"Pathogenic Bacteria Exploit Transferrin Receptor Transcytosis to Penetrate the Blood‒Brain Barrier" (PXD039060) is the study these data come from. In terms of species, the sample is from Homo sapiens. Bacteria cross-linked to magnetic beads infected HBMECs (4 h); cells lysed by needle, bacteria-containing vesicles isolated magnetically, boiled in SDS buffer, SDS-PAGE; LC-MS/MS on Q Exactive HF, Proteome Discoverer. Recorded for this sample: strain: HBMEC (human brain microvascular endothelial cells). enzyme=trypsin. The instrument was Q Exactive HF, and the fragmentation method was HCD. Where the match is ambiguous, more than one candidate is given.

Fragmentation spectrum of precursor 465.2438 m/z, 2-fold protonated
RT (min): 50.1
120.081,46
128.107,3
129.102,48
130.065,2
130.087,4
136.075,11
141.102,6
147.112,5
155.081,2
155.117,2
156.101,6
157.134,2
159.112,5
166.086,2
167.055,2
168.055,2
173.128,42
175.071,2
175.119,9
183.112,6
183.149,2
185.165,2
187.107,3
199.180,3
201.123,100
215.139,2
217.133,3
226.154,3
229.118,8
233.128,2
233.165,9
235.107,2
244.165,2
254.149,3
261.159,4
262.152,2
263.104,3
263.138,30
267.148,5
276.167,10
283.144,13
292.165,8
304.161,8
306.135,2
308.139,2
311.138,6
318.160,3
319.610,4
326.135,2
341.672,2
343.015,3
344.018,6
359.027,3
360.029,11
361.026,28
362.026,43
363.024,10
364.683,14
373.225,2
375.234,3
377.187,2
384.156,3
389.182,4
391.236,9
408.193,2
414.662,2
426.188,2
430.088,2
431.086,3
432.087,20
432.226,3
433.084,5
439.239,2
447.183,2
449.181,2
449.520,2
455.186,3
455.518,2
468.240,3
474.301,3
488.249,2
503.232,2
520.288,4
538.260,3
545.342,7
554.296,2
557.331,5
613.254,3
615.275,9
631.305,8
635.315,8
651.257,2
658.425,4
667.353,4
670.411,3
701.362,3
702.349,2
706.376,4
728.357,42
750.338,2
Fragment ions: 166.086 y1; 263.138 y2; 391.236 y3; 554.296 y4; 701.362 y5; 229.118 b2; 373.225 y3-H2O; 201.123 a2; 120.081 imm(F); 136.075 imm(Y)
Match: DIFYKPF, low
Precursor neutral mass: 928.473 Da